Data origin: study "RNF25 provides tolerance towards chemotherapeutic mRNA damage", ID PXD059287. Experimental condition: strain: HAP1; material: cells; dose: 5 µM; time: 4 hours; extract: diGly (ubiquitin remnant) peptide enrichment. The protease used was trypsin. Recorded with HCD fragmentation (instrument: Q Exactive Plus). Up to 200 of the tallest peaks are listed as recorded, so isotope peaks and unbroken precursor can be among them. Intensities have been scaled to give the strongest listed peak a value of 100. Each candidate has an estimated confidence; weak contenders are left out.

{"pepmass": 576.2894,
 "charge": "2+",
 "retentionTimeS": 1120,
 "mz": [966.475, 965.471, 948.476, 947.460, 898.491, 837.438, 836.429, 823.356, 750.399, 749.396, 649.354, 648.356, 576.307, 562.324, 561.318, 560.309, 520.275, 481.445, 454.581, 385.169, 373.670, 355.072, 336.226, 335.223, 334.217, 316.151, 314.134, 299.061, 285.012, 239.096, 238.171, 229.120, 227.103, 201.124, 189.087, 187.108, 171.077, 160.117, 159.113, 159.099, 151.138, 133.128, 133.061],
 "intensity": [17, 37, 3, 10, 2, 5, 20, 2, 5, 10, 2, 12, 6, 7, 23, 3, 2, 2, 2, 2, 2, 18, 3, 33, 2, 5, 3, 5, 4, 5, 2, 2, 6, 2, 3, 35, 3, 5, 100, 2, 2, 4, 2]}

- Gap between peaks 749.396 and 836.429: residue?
  The interval measures 87.033 and matches serine (S), residue mass 87.032.

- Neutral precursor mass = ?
  1150.564 Da. Working: subtract the proton mass 1.00728 from the m/z, then multiply by 2.

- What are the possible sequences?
  #1 SVESTSPEPSK[Label:2H(4)] - 99%

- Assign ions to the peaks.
  159.113 -> a2; 965.471 -> y9; 187.108 -> b2; 335.223 -> y3; 561.318 -> y5; 836.429 -> y8; 966.475 -> y9 iso1; 648.356 -> y6; 947.460 -> y9-H2O; 749.396 -> y7; 562.324 -> y5 iso1; 227.103 -> int(PE); 837.438 -> y8 iso1; 316.151 -> b3; 750.399 -> y7 iso1; 160.117 -> a2 iso1; 133.128 -> y1-H2O; 336.226 -> y3 iso1; 171.077 -> int(ST-H2O); 314.134 -> int(SPE); 189.087 -> int(ST); 649.354 -> y6 iso1; 238.171 -> y2; 151.138 -> y1; 201.124 -> int(VE-CO); 229.120 -> int(VE); 385.169 -> b4-H2O

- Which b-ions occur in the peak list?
  b2 and b3.

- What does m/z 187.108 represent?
  Identity of m/z 187.108: b2 - the first 2 residues (SV), charge 1+.